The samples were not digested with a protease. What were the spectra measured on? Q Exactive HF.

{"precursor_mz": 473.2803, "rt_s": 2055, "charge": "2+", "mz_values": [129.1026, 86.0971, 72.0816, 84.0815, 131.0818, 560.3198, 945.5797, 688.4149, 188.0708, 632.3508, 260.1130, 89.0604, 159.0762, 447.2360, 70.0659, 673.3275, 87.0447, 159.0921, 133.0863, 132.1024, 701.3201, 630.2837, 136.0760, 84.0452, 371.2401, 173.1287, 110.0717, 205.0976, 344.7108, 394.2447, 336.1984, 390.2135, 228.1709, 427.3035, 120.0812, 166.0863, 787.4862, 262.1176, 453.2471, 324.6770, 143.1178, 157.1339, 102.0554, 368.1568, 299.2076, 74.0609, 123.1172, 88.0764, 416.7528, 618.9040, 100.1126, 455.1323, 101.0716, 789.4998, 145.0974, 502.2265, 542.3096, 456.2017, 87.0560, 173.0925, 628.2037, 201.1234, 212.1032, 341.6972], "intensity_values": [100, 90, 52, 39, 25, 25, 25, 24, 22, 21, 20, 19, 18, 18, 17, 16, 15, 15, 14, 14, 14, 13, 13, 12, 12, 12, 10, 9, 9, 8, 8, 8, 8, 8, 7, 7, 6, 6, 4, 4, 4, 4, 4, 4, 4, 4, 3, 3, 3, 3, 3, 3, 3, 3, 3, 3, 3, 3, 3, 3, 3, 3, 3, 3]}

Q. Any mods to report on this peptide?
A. No.

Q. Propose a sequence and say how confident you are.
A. SAVKLGKGW
Conf.: firm

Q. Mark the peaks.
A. {"205.10": "y1", "262.12": "y2", "390.21": "y3", "447.24": "y4", "560.32": "y5", "688.41": "y6", "344.71": "y6^2+", "787.49": "y7", "394.24": "y7^2+", "159.08": "b2", "336.20": "y6-NH3^2+", "131.08": "a2", "299.21": "int. AVK", "427.30": "int. KLGK", "72.08": "immonium V", "84.08": "immonium K-NH3", "86.10": "immonium L/I", "159.09": "immonium W"}

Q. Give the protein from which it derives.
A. Metastasis-associated in colon cancer protein 1 (MACC1, Q6ZN28), residues 742 to 750.

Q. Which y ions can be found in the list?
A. y1, y2, y3, y4, y5, y6 and y7.